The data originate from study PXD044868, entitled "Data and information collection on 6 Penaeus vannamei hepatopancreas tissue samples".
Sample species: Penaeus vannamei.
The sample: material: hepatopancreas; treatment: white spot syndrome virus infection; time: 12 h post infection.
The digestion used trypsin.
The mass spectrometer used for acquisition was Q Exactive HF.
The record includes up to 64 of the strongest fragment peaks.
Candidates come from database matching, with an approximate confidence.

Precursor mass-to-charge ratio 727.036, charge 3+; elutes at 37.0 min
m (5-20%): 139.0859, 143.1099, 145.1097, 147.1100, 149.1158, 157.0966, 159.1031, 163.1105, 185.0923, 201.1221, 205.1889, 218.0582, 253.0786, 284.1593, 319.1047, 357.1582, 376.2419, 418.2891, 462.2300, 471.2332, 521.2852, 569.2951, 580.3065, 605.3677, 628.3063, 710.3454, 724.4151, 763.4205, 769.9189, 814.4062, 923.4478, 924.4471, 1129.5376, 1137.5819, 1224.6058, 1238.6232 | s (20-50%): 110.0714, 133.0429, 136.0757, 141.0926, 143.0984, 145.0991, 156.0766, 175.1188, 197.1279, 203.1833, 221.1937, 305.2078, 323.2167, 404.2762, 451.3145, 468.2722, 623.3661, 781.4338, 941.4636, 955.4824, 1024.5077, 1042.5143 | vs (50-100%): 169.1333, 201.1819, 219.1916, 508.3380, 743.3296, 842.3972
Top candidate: [+304.2054]-YC[+57.0215]DVISPVC[+57.0215]GTDGK[+304.2054]
Confidence in the match: 99%
PTMs: an iTRAQ 8-plex tag on the N-terminus, carbamidomethylation on C2, carbamidomethylation on C9 and an iTRAQ 8-plex tag on K14
Calculated monoisotopic mass: 2178.0910 Da
Matched intensity: 56%
Bonds covered: 12 of 13
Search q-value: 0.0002
Order taken from the database: P7-V8
Peak annotations:
b3 743.3296
b4 842.3972
y2 508.3380
internal-PV-CO 169.1333
y1 451.3145
b5 955.4824
b6-H2O 1024.5077
y5 781.4338
y3 623.3661
b6 1042.5143
b1 468.2722
immonium C(cam) 133.0429
y6 941.4636
internal-PV 197.1279
immonium Y 136.0757
internal-SP-CO 157.0966
y4 724.4151
internal-SP 185.0923
y6-H2O++ 462.2300
y8++ 569.2951
internal-PVC[+57.0215] 357.1582
y6++ 471.2332
y6-H2O M+1 924.4471
internal-C[+57.0215]G 218.0582
y6-H2O 923.4478
b2 628.3063
a4 814.4062
internal-C[+57.0215]GT 319.1047
b8 1238.6232
y5-H2O 763.4205
internal-IS 201.1221
internal-SPV 284.1593
y8 1137.5819
y9 1224.6058